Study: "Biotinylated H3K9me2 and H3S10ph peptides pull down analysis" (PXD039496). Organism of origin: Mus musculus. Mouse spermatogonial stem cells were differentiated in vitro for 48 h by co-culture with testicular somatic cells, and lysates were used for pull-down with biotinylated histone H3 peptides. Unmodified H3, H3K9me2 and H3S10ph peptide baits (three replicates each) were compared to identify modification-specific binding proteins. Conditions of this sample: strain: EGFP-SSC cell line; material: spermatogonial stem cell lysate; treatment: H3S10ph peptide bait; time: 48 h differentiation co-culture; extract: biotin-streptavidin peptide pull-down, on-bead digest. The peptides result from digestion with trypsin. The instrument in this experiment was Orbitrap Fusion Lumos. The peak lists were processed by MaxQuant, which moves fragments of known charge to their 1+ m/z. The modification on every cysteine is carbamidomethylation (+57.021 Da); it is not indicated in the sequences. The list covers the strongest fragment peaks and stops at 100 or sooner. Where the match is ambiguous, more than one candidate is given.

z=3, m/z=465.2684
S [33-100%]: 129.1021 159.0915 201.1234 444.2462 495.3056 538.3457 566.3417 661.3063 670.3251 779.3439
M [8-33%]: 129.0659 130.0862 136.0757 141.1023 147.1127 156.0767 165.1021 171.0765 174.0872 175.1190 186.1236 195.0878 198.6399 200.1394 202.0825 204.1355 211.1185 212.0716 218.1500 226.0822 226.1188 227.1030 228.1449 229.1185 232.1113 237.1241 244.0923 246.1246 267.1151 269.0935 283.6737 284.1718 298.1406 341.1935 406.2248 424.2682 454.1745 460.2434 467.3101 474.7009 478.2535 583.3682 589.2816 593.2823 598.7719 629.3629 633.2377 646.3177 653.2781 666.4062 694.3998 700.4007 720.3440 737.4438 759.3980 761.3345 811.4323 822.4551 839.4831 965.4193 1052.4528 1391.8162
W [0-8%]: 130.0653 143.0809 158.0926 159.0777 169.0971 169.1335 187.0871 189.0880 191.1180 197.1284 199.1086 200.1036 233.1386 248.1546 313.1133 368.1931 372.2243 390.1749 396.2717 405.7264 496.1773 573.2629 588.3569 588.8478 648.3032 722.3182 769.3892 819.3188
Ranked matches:
1. ARPVAAQAGKPEAK (0.99)
Chemical formula: C60H104N20O18
Theoretical neutral mass: 1392.7837 Da
Error: -0.3 ppm
Backbone bonds with an ion: 10 of 13
Species: Mus musculus
Observed mass: 1392.783 Da
Peak identities: {"y1-H2O": 129.1021, "y1-NH3": 130.0862, "y1": 147.1127, "y2-H2O": 200.1394, "y2-NH3": 201.1234, "b2-NH3": 211.1185, "y2": 218.1500, "b2": 228.1449, "b5^2+": 248.1546, "b6^2+": 283.6737, "internal PEA": 298.1406, "a4": 396.2717, "y8-H2O^2+": 405.7264, "y8-NH3^2+": 406.2248, "b4": 424.2682, "y4": 444.2462, "a5": 467.3101, "b5": 495.3056, "a6": 538.3457, "b6": 566.3417, "y6": 629.3629, "a7": 666.4062, "b7": 694.3998, "y7": 700.4007, "y8-NH3": 811.4323, "b9": 822.4551}